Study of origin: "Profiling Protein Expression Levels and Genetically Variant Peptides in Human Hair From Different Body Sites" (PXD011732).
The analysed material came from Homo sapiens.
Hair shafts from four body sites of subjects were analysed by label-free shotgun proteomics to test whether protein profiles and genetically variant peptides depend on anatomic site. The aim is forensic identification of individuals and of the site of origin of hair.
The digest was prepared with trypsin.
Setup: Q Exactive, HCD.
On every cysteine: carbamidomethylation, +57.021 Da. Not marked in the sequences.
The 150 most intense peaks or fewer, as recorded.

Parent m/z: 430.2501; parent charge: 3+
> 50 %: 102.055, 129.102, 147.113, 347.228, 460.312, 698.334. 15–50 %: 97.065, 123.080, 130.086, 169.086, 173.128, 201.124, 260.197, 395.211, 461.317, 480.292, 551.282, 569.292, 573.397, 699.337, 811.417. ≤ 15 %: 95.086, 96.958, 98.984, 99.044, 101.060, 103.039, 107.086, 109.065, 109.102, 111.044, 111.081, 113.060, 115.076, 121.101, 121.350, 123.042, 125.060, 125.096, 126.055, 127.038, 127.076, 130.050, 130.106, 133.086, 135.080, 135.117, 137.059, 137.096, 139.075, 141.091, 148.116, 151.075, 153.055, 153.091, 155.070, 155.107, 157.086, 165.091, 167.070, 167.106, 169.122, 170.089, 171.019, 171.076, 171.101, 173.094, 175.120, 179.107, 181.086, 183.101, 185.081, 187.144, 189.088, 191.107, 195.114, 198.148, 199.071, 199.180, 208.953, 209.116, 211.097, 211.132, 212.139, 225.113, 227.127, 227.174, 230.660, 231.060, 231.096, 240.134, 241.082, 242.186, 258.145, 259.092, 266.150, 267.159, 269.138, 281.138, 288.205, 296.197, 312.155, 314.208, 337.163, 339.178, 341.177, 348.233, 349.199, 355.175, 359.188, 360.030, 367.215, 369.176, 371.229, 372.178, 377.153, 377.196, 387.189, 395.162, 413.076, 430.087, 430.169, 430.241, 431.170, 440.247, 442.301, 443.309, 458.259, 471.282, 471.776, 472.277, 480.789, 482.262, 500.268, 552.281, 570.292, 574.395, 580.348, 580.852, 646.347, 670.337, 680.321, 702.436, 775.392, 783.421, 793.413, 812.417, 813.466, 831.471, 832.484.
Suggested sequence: ESLKEELLSLK [99%]
Theoretical neutral mass: 1287.7286 Da
Explained intensity: 58%
Cleavages seen: 9 of 10
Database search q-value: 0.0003
Protein: Keratin, type I cuticular Ha3-II (KRT33B, Q14525)
Protein positions: 181-191
Taxon: Homo sapiens
Observed mass: 1287.728 Da
Ion assignments:
mz,ion
129.102,y1-H2O
347.228,y3
460.312,y4
147.113,y1
698.334,b6-H2O
102.055,a1
173.128,internal SL-CO
260.197,y2
569.292,b5-H2O
130.086,y1-NH3
480.292,y8^2+
573.397,y5
811.417,b7-H2O
699.337,b6-H2O M+1
201.124,internal SL
461.317,y4 M+1
348.233,y3 M+1
242.186,y2-H2O
442.301,y4-H2O
230.660,y4^2+
570.292,b5-H2O M+1
500.268,internal LKEE
440.247,b4-H2O
296.197,internal LLS-H2O
199.180,internal LL-CO
580.348,y10^2+
480.789,y8^2+ M+1
369.176,internal KEE-H2O
259.092,internal EE
148.116,y1 M+1
189.088,a2
199.071,b2-H2O
312.155,b3-H2O
812.417,b7-H2O M+1
813.466,y7-H2O
314.208,internal LLS
231.096,internal EE-CO
387.189,internal KEE
240.134,internal KE-H2O
130.106,y1-H2O M+1
471.282,y8-H2O^2+
471.776,y8-NH3^2+
258.145,internal KE
371.229,internal LKE
702.436,y6
580.852,y10^2+ M+1
443.309,y4-H2O M+1
372.178,internal EEL
458.259,b4
241.082,internal EE-H2O
227.174,internal LL